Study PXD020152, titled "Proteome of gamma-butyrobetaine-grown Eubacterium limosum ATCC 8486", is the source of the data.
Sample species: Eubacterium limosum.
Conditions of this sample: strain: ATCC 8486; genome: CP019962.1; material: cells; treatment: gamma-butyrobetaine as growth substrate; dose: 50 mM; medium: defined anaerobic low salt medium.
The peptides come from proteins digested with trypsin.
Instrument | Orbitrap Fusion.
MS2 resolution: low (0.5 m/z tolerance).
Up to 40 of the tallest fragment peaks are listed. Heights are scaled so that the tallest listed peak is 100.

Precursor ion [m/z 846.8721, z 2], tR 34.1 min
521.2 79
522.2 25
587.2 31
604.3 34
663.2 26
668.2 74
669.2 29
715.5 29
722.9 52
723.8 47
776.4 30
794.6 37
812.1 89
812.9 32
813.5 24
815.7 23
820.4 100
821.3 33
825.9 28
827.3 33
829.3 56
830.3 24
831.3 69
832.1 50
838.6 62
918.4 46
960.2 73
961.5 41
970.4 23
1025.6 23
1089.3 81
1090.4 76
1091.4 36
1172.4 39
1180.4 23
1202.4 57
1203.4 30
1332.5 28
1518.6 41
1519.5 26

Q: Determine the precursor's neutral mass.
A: It comes to 1691.730 Da, via (m/z − 1.00728) × 2.

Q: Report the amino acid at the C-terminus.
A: Residue: arginine (R).

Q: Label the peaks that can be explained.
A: {"y(4)": 521.2, "y(5) +F": 668.2, "y(6) +Y": 831.3, "y(7) +E": 960.2, "y(8) +E": 1089.3, "y(9) +L": 1202.4, "y(11)++ +NQ": 722.9, "b(5)": 604.3, "b(8) +EEY": 1025.6, "b(9) +F": 1172.4, "b(10) +C[+57.0215]": 1332.5, "b(12) +GE": 1518.6, "b(5)-NH3": 587.2, "y(4) iso1": 522.2, "y(5) iso1": 669.2, "y(9) iso1": 1203.4, "b(12) iso1": 1519.5}

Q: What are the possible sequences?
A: TFNQLEEYFC[+57.0215]GER
Confidence in the match: 99%

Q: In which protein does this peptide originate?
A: Methylated-DNA--protein-cysteine methyltransferase (PTZ04_03075, A0ABT5UMJ2), residues 48 to 60; it is shared, with other genes numbering 1.

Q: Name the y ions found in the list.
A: y4, y5, y6, y7, y8, y9 and y11.